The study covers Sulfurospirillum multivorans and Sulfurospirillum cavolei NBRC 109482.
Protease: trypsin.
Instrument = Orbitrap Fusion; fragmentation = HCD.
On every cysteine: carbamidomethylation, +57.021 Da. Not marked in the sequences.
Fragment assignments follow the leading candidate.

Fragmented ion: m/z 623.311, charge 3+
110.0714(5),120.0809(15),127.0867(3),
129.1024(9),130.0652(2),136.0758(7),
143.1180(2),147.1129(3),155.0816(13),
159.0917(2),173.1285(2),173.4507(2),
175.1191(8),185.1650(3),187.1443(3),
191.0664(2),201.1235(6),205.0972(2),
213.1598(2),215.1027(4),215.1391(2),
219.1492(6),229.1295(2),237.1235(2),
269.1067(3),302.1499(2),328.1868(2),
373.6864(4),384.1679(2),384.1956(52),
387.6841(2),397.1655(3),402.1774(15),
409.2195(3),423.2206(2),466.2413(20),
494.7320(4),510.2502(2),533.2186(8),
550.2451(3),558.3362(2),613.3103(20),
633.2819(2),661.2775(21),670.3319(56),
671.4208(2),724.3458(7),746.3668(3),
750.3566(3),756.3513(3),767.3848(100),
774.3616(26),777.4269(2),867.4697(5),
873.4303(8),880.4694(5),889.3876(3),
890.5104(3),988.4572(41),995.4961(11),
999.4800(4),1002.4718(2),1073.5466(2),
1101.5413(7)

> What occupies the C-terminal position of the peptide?
Arginine, R.

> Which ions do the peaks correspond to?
{"y(1)": 175.1191, "y(3)": 409.2195, "y(4)": 466.2413, "y(5)": 613.3103, "y(6)": 670.3319, "y(7)": 767.3848, "y(7)^2+": 384.1956, "y(8)": 880.4694, "y(9)": 995.4961, "b(3)": 402.1774, "b(4)": 533.2186, "b(5)": 661.2775, "b(6)": 774.3616, "b(6)^2+": 387.6841, "b(7)": 873.4303, "b(8)": 988.4572, "b(8)^2+": 494.7320, "b(9)": 1101.5413, "y(2)-17": 229.1295, "y(7)-17": 750.3566, "b(3)-18": 384.1679, "b(6)-18": 756.3513, "a(2)": 237.1235, "a(5)": 633.2819, "a(6)": 746.3668, "a(9)": 1073.5466, "internal PG-28": 127.0867, "internal PG": 155.0816, "internal LV-28": 185.1650, "internal GF": 205.0972, "internal LV": 213.1598, "internal VD": 215.1027, "internal HM": 269.1067, "internal PGF": 302.1499, "internal LVD": 328.1868, "internal HMQ": 397.1655, "internal HMQL": 510.2502, "H immonium": 110.0714, "F immonium": 120.0809, "Y immonium": 136.0758}

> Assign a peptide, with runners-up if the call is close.
TYHMQLVDLPGFGYAR (prob. 99%)

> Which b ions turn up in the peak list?
b3, b4, b5, b6, b7, b8 and b9.

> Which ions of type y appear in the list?
y1, y3, y4, y5, y6, y7, y8 and y9.